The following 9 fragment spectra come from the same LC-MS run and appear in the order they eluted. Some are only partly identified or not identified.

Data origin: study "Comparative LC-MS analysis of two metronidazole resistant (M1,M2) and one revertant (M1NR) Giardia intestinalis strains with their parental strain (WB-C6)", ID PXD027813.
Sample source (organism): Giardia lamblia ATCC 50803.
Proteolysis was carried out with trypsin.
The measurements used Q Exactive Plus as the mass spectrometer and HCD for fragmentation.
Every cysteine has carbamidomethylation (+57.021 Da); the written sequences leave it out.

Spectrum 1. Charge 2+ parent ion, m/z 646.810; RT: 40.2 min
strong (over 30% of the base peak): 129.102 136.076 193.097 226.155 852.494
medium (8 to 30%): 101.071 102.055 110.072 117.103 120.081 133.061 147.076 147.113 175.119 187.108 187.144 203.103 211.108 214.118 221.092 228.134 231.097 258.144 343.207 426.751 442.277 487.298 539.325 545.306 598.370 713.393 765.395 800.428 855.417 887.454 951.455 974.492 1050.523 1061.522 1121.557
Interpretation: TESDNSLGAIER selected as M+1, probability 75%
Explained peaks: 175.119 y_1, 974.492 y_9, 203.103 a_2, 545.306 y_5, 1061.522 y_10, 231.097 b_2, 102.055 E immonium

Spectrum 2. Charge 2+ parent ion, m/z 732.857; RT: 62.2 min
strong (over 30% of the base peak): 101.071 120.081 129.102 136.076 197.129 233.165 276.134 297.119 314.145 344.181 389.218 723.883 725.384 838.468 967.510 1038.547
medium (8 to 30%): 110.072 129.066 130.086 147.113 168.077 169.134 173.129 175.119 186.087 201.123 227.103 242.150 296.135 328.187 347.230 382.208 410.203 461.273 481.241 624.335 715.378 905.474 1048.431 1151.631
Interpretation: TDDNITEMVVAQK selected as M+1, probability 60%
Explained peaks: 101.071 Q immonium, 129.102 y_1-H2O, 147.113 y_1, 905.474 y_8, 130.086 y_1-NH3

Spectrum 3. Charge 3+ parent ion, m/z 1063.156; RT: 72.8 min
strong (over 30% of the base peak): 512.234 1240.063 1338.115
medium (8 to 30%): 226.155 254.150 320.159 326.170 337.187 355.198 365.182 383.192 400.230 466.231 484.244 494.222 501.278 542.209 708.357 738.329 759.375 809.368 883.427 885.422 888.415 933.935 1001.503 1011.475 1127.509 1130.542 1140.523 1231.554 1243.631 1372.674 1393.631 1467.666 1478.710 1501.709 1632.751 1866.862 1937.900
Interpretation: GPVEEPVPEAEDAPHMEEIEIEGNSPQTR selected as M+1, probability 99%
Explained peaks: 1240.063 y_22++, 1338.115 y_24++, 512.234 b_5, 1866.862 y_16, 254.150 b_3, 708.357 b_7, 888.415 y_8, 759.375 y_7, 383.192 b_4, 226.155 a_3, 1130.542 y_10, 1001.503 y_9, 365.182 b_4-H2O, 1501.709 y_13, 355.198 a_4, 494.222 b_5-H2O, 501.278 y_4, 1393.631 y_25-H2O++, 326.170 int(PVE), 542.209 int(PEAED), 1937.900 y_17, 933.935 y_16++, 1243.631 y_11, 1632.751 y_14, 1231.554 b_12-H2O, 1372.674 y_12

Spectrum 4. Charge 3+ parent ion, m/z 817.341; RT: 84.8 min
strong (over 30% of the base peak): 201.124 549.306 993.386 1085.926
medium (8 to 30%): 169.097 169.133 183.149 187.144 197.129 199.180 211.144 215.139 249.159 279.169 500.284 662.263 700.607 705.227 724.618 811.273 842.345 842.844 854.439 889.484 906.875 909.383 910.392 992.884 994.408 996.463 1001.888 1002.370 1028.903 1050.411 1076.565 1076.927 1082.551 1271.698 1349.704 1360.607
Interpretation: APCCTDLHEYLHADEGDADLF selected as M+1, probability 90%
Explained peaks: 1085.926 b_19++, 993.386 b_17++ iso1, 279.169 y_2, 169.097 b_2, 992.884 b_17++, 842.844 b_14++ iso1, 842.345 b_14++, 906.875 b_15++, 705.227 b_6, 1076.927 b_19-H2O++

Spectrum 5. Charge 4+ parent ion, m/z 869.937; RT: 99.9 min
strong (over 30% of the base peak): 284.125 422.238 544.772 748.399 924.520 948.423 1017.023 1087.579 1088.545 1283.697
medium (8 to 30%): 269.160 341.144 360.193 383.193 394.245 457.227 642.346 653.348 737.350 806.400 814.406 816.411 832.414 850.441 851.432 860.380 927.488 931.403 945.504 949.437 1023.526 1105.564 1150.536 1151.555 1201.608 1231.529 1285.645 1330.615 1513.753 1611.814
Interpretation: QFLECQAAPGEVIPPNLPPESIPQDPYLAER selected as M+1, probability 90%
Explained peaks: 1088.545 y_9, 748.399 y_6, 1017.023 y_18++, 544.772 y_9++, 948.423 b_8, 284.125 int(PGE), 422.238 int(IPPN), 1231.529 b_11, 1330.615 b_12, 383.193 int(PGEV), 806.400 y_14++, 1201.608 y_10, 341.144 int(PQD), 1611.814 y_14, 931.403 b_8-NH3

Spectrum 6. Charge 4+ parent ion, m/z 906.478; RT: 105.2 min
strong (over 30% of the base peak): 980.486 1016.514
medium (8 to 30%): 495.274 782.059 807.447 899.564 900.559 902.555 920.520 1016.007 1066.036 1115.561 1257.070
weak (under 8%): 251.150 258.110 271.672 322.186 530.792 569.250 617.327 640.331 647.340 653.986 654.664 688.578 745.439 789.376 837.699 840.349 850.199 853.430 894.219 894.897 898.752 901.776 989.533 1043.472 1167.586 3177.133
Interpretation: LHASVIDAISASQVVVAPPDFSNLLTDKDAELER selected as M+2, probability 60%
Explained peaks: 980.486 y_17++, 1016.514 y_18++ iso1, 1016.007 y_18++, 920.520 b_9, 807.447 b_8, 495.274 b_10-H2O++, 251.150 b_2, 989.533 b_10-H2O, 530.792 b_11-H2O++, 653.986 y_17+++, 647.340 b_13++, 322.186 b_3, 617.327 y_5

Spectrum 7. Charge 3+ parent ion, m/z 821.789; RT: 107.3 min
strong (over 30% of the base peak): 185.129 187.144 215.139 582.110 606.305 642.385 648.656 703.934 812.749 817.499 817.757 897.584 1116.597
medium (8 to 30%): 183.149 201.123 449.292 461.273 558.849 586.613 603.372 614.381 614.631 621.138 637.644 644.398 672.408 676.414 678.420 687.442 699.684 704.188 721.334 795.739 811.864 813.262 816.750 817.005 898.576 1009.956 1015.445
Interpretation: TLQELLDNHDLATTPILILSNK selected as M+1, probability 60%
Explained peaks: 187.144 a_2, 897.584 y_8, 215.139 b_2, 449.292 y_8++, 687.442 y_6, 461.273 y_4

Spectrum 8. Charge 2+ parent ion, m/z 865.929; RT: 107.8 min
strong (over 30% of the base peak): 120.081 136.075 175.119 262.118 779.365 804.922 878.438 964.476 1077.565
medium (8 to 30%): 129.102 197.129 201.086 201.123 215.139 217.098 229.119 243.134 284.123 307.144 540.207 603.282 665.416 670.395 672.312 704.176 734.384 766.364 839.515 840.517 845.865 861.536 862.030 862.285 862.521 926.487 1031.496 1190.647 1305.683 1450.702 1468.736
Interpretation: FNYDLITEMSLIDR selected as M+1, probability 99%
Explained peaks: 964.476 y_8, 120.081 F immonium, 262.118 b_2, 1077.565 y_9, 175.119 y_1, 136.075 Y immonium, 1305.683 y_11, 1190.647 y_10, 201.123 int(SL), 215.139 int(IT), 734.384 y_6, 540.207 b_4, 229.119 int(DL), 197.129 int(IT-H2O), 1468.736 y_12, 1450.702 y_12-H2O

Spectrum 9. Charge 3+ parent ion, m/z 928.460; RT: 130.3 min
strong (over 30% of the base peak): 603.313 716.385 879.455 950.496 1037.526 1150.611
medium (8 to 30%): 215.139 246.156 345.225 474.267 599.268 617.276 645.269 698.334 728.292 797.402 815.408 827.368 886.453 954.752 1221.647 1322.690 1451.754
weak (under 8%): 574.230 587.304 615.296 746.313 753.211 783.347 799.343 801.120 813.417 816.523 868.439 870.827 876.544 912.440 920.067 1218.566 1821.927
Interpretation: TLESDAVVAGGGCIETALSAYLEEVAR selected as M+2, probability 99%
Explained peaks: 1037.526 y_9, 879.455 y_7, 950.496 y_8, 1150.611 y_10, 603.313 y_5, 698.334 b_7-H2O, 1322.690 y_12, 1221.647 y_11, 617.276 b_6, 815.408 b_8, 474.267 y_4, 599.268 b_6-H2O, 215.139 b_2, 886.453 b_9, 797.402 b_8-H2O, 246.156 y_2, 345.225 y_3, 868.439 b_9-H2O